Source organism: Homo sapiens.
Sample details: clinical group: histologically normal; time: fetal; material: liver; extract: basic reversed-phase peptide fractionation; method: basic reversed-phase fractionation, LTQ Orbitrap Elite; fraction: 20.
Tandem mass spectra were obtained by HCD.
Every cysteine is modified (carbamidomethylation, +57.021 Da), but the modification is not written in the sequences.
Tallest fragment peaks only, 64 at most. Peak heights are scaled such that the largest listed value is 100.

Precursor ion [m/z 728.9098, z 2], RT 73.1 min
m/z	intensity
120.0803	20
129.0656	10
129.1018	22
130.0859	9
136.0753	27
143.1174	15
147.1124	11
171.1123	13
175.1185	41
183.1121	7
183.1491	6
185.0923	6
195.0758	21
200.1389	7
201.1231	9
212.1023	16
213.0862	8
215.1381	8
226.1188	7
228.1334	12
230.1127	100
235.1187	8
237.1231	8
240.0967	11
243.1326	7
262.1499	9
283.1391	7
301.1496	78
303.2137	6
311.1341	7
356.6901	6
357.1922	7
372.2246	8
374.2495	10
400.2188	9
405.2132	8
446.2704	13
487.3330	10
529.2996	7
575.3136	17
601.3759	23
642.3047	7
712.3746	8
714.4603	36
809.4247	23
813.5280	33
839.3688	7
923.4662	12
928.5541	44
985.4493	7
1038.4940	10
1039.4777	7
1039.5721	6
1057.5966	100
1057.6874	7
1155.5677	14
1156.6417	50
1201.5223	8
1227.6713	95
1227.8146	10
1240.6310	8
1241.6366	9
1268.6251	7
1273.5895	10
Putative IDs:
#1 TQAVEDVLNIAKR [99%]
Modifications: none; Elemental formula: C62H109N19O21; Share of listed intensity explained: 51%; Backbone bonds with an ion: 11 of 12; Protein: NAD kinase 2, mitochondrial (NADK2, Q4G0N4); Protein positions: 328-340; Organism: Homo sapiens; Measured neutral mass: 1455.805 Da
Fragment assignments: 230.1127 b2+ | 1057.5966 y9+ | 301.1496 b3+ | 928.5541 y8+ | 175.1185 y1+ | 714.4603 y6+ | 813.5280 y7+ | 601.3759 y5+ | 212.1023 b2-H2O+ | 143.1174 internal AV-CO | 171.1123 internal AV | 228.1334 internal LN | 374.2495 y3+ | 487.3330 y4+ | 400.2188 b4+ | 213.0862 b2-NH3+ | 372.2246 a4+ | 283.1391 b3-H2O+ | 529.2996 y9++ | 200.1389 internal AK | 303.2137 y2+